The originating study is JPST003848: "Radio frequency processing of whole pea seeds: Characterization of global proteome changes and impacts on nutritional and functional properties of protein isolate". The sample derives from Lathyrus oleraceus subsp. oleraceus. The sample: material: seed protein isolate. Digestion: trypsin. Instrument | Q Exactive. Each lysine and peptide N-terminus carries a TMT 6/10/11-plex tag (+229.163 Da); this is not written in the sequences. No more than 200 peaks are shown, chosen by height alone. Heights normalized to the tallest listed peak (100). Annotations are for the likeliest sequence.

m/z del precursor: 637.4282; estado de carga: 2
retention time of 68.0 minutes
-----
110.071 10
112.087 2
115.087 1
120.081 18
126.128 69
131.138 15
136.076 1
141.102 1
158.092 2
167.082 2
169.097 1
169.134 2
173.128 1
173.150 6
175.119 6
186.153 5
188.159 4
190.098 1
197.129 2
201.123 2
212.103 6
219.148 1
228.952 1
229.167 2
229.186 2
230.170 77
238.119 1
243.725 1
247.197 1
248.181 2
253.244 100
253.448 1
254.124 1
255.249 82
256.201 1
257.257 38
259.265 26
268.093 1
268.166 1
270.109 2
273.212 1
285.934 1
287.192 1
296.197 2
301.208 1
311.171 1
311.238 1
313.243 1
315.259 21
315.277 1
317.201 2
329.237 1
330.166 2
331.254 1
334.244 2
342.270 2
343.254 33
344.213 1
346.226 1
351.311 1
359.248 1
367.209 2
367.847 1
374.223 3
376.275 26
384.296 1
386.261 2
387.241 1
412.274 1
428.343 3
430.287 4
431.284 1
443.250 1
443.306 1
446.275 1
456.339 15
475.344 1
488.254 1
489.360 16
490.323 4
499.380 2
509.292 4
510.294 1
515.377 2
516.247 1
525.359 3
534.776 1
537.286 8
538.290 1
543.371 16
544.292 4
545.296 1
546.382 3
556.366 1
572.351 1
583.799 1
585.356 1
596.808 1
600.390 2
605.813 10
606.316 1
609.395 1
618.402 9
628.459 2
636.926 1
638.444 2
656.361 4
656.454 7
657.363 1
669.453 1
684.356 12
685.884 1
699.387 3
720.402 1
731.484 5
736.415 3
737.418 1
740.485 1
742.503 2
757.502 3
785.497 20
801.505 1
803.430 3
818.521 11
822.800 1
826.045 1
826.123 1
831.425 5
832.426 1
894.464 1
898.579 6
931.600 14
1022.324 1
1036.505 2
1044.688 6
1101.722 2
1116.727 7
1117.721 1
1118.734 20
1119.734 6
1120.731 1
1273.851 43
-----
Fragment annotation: 376.275 -> y1 | 489.360 -> y2 | 618.402 -> y3 | 731.484 -> y4 | 818.521 -> y5 | 931.600 -> y6 | 343.254 -> b1 | 456.339 -> b2 | 543.371 -> b3 | 656.454 -> b4 | 785.497 -> b5 | 898.579 -> b6 | 359.248 -> y1-NH3 | 600.390 -> y3-H2O | 525.359 -> b3-H2O | 315.259 -> a1 | 428.343 -> a2 | 515.377 -> a3 | 628.459 -> a4 | 757.502 -> a5 | 1273.851 -> parent | 330.166 -> internal SLE | 443.250 -> internal LSLE | 230.170 -> cleaved tag | 126.128 -> tag reporter | 131.138 -> tag reporter
ID: LLSLELK (firm, 99%)
Mods: only the fixed ones
Chemical formula: C54[13C]8H110N10[15N]2O15
Calculated monoisotopic mass: 1272.8423 Da
Precursor error: -0.3 ppm
Intensity explained: 45%
Bond coverage: 6 of 6
Source protein: Reticulon-like protein (KIW84_024830, A0A9D5B868)
Protein positions: 119-125
Protein's organism: Pisum sativum
Observed mass: 1272.842 Da